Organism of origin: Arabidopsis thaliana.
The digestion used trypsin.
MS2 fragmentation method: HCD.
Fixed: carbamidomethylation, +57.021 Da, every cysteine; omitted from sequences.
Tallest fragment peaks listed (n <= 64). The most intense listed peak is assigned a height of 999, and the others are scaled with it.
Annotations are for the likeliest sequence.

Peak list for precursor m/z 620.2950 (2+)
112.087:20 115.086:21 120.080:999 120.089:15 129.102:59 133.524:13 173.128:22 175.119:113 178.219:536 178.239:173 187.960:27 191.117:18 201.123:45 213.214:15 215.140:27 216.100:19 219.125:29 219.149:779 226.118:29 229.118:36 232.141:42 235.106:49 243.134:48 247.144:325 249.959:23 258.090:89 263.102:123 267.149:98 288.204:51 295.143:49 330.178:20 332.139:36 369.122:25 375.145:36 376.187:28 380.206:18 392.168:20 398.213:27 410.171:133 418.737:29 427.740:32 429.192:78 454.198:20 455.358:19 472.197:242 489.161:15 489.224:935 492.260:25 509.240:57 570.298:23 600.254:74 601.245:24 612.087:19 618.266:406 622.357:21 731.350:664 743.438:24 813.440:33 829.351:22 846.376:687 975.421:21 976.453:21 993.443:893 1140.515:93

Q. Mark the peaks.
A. 175.12 = y1 +R, 232.14 = y2 +G, 392.17 = y3 +C, 489.22 = y4 +P, 618.27 = y5 +E, 731.35 = y6 +I, 846.38 = y7 +D, 993.44 = y8 +F, 1140.52 = y9 +F, 247.14 = b2 +VF, 509.24 = b4 +FD, 375.15 = y3-NH3, 472.20 = y4-NH3, 600.25 = y5-H2O, 601.25 = y5-NH3, 829.35 = y7-NH3, 219.15 = a2, 201.12 = DI-CO internal, 215.14 = IE-CO internal, 229.12 = DI internal, 235.11 = FD-CO internal, 243.13 = IE internal, 258.09 = PC internal, 263.10 = FD internal, 267.15 = FF-CO internal, 295.14 = FF internal, 376.19 = FDI internal, 410.17 = FFD internal, 112.09 = imm(R-NH3), 120.08 = imm(F)

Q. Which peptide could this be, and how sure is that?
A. VFFDIEPCGR
Posterior probability: 99%

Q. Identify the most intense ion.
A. For m/z 120.080, the assignment is imm(F): the immonium ion of phenylalanine.

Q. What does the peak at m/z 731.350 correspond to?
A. At m/z 731.350: y6, corresponding to the last 6 residues (IEPCGR), charge 1+.

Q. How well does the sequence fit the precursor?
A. Against the calculated m/z of 620.2950, the error is 0.0 ppm.